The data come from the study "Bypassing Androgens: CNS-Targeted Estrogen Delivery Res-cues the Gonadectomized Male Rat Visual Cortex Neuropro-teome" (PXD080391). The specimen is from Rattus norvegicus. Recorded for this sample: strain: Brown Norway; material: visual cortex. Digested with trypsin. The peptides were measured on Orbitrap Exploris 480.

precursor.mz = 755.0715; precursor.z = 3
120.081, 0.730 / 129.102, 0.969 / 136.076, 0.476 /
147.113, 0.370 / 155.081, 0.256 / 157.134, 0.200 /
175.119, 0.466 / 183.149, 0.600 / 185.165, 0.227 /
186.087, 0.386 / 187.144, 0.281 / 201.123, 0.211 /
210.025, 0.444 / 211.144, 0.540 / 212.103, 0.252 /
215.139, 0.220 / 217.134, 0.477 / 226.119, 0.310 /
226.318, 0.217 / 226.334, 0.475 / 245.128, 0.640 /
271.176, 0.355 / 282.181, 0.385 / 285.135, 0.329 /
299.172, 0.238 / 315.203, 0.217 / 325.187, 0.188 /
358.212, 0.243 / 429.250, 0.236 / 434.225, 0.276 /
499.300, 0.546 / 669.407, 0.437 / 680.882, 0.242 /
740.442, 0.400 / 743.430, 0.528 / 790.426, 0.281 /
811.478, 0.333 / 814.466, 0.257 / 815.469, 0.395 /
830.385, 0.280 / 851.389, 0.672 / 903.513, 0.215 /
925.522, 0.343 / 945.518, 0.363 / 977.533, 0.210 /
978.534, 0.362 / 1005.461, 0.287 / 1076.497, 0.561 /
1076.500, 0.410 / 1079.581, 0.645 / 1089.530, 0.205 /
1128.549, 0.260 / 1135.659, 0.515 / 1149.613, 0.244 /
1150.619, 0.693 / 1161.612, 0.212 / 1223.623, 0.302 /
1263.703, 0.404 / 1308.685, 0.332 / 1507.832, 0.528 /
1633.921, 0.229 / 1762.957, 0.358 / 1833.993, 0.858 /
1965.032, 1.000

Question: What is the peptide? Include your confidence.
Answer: GGAIMAEAVRGDPLNAAGLPLNR - 0.99

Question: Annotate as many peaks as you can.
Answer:
y1 175.119
y4 499.300
y6 669.407
y7 740.442
y8 811.478
y9 925.522
y11 1135.659
y16 1633.921
y17 1762.957
y18 1833.993
y19 1965.032
b3 186.087
b4 299.172
b12 1128.549
a4 271.176
int PLN 325.187

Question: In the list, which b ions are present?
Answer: b3, b4 and b12.

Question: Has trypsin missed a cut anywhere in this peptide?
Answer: Number missed: 1, directly after R10.

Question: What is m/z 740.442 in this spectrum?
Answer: m/z 740.442: y7, the last 7 residues (AGLPLNR), charge 1+.

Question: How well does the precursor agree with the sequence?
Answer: The error is +1.1 ppm, given a calculated m/z of 755.0707.